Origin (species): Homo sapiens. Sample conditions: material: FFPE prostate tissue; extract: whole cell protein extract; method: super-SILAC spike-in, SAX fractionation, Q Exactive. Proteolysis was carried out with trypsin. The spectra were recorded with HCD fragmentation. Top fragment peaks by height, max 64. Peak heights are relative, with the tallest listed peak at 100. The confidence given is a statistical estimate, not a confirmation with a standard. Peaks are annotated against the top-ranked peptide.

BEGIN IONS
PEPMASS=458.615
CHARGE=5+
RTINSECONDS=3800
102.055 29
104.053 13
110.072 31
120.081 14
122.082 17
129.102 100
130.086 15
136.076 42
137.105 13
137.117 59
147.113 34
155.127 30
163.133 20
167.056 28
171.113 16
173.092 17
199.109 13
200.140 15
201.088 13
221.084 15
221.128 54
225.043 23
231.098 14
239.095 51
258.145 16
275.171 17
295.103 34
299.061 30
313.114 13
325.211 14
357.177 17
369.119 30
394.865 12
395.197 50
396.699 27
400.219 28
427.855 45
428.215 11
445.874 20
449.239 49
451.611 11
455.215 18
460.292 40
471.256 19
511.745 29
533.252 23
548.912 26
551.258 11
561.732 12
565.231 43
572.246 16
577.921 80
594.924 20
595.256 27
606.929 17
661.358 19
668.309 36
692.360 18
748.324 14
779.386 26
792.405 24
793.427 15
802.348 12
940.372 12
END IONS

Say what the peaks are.
y1	147.11
y2	275.17
y4	533.25
y5	661.36
y6++	396.70
y8++	511.75
y11++	668.31
y11+++	445.87
y14+++	548.91
y15+++	577.92
y16+++	606.93
b2	200.14
b4	400.22
b5	471.26
y1-H2O	129.10
y1-NH3	130.09
y2-NH3	258.15
E immonium	102.06
M immonium	104.05
H immonium	110.07

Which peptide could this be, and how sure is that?
1. AKAEASSGDHPTDTEMKEEQK (prob. 99%)